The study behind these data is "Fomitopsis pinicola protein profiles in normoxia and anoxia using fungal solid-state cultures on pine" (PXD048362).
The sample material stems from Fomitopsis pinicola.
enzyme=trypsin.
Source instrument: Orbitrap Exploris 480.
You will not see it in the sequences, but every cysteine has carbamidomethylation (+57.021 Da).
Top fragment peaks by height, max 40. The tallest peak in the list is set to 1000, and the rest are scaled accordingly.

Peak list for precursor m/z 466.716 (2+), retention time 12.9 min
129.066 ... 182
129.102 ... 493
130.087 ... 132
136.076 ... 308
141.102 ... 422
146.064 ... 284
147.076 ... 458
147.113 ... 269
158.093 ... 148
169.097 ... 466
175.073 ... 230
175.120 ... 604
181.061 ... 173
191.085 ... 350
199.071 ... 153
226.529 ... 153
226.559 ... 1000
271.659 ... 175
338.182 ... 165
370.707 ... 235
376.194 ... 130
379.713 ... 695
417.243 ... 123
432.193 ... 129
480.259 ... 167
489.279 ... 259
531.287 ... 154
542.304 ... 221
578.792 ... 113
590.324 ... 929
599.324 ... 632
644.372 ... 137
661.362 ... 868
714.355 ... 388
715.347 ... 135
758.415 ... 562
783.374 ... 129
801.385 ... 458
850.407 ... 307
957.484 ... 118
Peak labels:
* 175.120 = y1 +R
* 542.304 = y5
* 271.659 = y5^2
* 599.324 = y6 +G
* 714.355 = y7 +D
* 801.385 = y8 +S
* 158.093 = y1-NH3
* 783.374 = y8-H2O
* 191.085 = a2
Assignment: MSDGPNGVR, 99%
Modifications: none | Theoretical neutral mass: 931.4182 Da | Backbone bonds with an ion: 5 of 8 | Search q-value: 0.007 | Precursor neutral mass: 931.417 Da | Order not shown by the fragments: P5-V8